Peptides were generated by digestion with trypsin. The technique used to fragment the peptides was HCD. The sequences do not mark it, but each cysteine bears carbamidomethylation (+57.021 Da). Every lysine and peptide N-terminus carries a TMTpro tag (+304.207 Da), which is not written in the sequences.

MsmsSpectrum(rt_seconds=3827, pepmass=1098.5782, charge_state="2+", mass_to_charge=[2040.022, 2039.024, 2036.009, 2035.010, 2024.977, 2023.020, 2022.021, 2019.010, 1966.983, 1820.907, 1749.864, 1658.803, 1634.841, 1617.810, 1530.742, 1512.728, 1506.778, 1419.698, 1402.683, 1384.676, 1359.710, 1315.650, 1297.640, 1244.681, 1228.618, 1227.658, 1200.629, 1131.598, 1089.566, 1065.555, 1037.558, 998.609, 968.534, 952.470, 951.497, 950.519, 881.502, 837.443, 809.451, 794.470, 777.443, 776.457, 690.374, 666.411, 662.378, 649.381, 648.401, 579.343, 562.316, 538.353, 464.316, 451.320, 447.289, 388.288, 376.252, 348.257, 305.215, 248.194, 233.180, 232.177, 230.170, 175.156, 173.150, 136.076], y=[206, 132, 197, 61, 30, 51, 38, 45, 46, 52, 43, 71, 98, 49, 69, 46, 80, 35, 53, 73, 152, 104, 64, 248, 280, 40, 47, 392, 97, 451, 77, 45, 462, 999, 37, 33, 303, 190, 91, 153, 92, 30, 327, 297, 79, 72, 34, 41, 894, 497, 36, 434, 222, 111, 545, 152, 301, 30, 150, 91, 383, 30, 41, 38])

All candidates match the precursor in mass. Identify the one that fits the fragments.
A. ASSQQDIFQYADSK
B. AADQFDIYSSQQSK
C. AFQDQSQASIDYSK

Option B.

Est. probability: 99%
Peak identities: y1 = 451.320, y2 = 538.353, y3 = 666.411, y4 = 794.470, y5 = 881.502, y6 = 968.534, y7 = 1131.598, y8 = 1244.681, y9 = 1359.710, y10 = 1506.778, y11 = 1634.841, y12 = 1749.864, y13 = 1820.907, b1 = 376.252, b2 = 447.289, b3 = 562.316, b4 = 690.374, b5 = 837.443, b6 = 952.470, b7 = 1065.555, b8 = 1228.618, b9 = 1315.650, b10 = 1402.683, b11 = 1530.742, b12 = 1658.803, y3-H2O = 648.401, y3-NH3 = 649.381, y4-H2O = 776.457, y4-NH3 = 777.443, y6-H2O = 950.519, y8-NH3 = 1227.658, y11-NH3 = 1617.810, b9-H2O = 1297.640, b10-H2O = 1384.676, b11-H2O = 1512.728, a1 = 348.257, a4 = 662.378, a5 = 809.451, a7 = 1037.558, a8 = 1200.629, precursor-H2O(2+) = 1089.566, imm. Y = 136.076, whole tag = 305.215